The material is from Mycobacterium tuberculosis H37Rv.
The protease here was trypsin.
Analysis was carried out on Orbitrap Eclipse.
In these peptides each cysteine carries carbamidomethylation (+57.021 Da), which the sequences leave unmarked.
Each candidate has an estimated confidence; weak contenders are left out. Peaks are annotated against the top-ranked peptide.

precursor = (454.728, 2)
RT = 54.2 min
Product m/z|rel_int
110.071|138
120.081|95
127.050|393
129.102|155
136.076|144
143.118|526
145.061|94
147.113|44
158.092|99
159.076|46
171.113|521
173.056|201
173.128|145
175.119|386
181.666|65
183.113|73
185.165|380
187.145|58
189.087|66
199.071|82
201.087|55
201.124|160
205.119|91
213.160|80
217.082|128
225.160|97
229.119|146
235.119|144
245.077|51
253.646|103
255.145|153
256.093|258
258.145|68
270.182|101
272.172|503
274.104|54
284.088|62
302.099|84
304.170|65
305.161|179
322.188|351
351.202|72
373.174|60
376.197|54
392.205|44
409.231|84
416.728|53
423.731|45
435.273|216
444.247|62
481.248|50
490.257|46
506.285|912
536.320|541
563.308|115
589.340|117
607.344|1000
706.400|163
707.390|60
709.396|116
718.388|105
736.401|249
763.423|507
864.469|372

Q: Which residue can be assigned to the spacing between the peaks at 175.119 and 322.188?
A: gap=147.069; residue=phenylalanine (F); residue mass=147.068

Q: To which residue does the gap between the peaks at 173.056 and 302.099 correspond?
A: The step is 129.043; glutamate (E) has residue mass 129.043 and matches it.

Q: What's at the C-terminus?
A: Arginine (R).

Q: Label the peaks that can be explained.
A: 175.119 (y1 +R), 322.188 (y2 +F), 435.273 (y3 +I), 536.320 (y4 +T), 736.401 (y6 +EA), 173.056 (b2 +GD), 302.099 (b3 +E), 158.092 (y1-NH3), 305.161 (y2-NH3), 718.388 (y6-H2O), 284.088 (b3-H2O), 145.061 (a2), 274.104 (a3), 120.081 (imm. F)

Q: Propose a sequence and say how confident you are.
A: GDEATIFR
Chance of being right: 0.99
Further peaks fit a co-eluting peptide: VAVIDTGVTPHPR (3+, m/z 454.59): 171.113 (b2), 270.182 (b3), 272.172 (y2), 409.231 (y3), 506.285 (y4), 706.400 (y6), 763.423 (y7), 864.469 (y8)